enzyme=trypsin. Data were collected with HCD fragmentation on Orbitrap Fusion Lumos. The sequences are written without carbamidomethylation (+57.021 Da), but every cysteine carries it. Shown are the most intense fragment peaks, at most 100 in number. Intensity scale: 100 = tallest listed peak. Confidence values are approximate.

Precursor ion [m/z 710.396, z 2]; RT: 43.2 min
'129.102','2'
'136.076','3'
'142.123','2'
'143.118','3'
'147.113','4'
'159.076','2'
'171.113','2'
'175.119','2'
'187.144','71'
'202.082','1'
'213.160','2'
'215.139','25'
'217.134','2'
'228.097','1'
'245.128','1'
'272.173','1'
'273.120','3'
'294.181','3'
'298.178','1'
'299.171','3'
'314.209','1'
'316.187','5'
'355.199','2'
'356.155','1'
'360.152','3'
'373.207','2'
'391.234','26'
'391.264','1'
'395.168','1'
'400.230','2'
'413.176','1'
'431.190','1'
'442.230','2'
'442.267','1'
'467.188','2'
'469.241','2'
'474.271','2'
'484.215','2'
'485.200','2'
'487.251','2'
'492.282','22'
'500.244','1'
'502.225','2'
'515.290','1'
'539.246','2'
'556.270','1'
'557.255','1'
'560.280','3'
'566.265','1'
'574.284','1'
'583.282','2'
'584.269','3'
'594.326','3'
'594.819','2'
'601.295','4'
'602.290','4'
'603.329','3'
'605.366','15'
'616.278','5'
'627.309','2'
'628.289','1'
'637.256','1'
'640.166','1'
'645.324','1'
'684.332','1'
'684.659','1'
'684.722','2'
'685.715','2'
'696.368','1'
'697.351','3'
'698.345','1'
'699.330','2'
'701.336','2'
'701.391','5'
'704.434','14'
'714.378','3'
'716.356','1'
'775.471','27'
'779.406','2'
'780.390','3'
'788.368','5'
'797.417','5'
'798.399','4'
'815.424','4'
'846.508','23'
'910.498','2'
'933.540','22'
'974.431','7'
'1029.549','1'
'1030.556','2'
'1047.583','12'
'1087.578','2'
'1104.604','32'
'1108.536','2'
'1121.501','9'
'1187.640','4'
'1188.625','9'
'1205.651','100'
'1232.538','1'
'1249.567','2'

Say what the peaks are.
147.113 [y1 +K] | 294.181 [y2 +F] | 391.234 [y3 +P] | 492.282 [y4 +T] | 605.366 [y5 +I] | 704.434 [y6 +V] | 775.471 [y7 +A] | 846.508 [y8 +A] | 933.540 [y9 +S] | 1047.583 [y10 +N] | 1104.604 [y11 +G] | 1205.651 [y12 +T] | 603.329 [y12++] | 215.139 [b2 +TI] | 316.187 [b3 +T] | 373.207 [b4 +G] | 487.251 [b5 +N] | 574.284 [b6 +S] | 645.324 [b7 +A] | 716.356 [b8 +A] | 815.424 [b9 +V] | 1029.549 [b11 +IT] | 129.102 [y1-H2O] | 474.271 [y4-H2O] | 1030.556 [y10-NH3] | 515.290 [y10-H2O++] | 1087.578 [y11-NH3] | 1187.640 [y12-H2O] | 1188.625 [y12-NH3] | 594.326 [y12-H2O++] | 594.819 [y12-NH3++] | 298.178 [b3-H2O] | 355.199 [b4-H2O] | 469.241 [b5-H2O] | 556.270 [b6-H2O] | 557.255 [b6-NH3] | 627.309 [b7-H2O] | 628.289 [b7-NH3] | 698.345 [b8-H2O] | 699.330 [b8-NH3] | 797.417 [b9-H2O] | 798.399 [b9-NH3] | 910.498 [b10-H2O] | 187.144 [a2] | 701.391 [precursor-H2O++] | 143.118 [internal AV-CO] | 159.076 [internal TG] | 171.113 [internal AV] | 202.082 [internal NS] | 213.160 [internal VI] | 217.134 [internal PF-CO] | 245.128 [internal PF] | 273.120 [internal TGN] | 314.209 [internal VIT] | 360.152 [internal TGNS]

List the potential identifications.
TITGNSAAVITPFK
Reliability: 99%

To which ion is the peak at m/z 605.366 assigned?
The ion y5 gives the peak at m/z 605.366; it corresponds to the last 5 residues (ITPFK), charge 1+.

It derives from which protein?
Nucleolar and spindle-associated protein 1 (NUSAP1, Q9BXS6), residues 328 to 341.